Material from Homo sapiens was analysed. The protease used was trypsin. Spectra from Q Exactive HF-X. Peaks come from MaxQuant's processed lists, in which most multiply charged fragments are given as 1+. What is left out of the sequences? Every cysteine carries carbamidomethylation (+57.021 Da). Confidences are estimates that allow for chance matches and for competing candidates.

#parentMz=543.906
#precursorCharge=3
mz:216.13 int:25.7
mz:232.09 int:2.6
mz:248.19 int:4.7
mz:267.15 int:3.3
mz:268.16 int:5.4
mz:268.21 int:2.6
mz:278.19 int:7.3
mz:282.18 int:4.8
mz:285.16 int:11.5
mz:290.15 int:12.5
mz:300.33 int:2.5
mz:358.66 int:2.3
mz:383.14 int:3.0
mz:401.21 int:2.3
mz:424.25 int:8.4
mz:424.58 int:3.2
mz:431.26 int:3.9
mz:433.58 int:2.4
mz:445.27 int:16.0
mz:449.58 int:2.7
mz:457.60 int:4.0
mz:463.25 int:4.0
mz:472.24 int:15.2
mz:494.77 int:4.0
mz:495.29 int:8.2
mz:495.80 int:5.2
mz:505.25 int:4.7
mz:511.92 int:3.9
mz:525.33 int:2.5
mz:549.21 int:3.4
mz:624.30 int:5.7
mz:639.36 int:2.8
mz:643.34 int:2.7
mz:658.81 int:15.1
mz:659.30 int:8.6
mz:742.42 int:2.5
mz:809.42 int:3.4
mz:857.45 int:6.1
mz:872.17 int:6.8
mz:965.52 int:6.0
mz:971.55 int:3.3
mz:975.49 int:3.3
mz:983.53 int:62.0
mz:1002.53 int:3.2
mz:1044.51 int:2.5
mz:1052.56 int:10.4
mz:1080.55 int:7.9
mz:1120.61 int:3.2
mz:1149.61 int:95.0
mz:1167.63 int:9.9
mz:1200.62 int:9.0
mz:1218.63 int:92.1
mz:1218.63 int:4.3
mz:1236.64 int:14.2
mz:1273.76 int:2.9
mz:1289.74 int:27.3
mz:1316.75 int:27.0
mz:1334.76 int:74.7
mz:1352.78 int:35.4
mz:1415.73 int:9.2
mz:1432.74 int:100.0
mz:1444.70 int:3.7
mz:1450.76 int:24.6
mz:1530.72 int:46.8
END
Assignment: SKS(ph)PS(ph)PPRLTEDR
Chance of being right: 0.98
Modified residues: phosphorylation on S3 and phosphorylation on S5; Calculated mass: 1628.6961 Da; Bonds covered: 4 of 12; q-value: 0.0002; Source protein: Apoptotic chromatin condensation inducer in the nucleus (ACIN1, Q9UKV3); Location: 384-396; Taxon: Homo sapiens; Precursor neutral mass: 1628.696 Da; Order not shown by the fragments: S1-K2, P4-S5, P6-E11, D12-R13
Marked peaks: 216.13 b2, 285.16 b3-H3PO4, 290.15 y2, 383.14 b3, 549.21 b5-H3PO4, 658.81 y11-H3PO4++, 965.52 y8-H2O, 983.53 y8, 1052.56 y9-H3PO4, 1149.61 y10-H3PO4, 1444.70 y12-H3PO4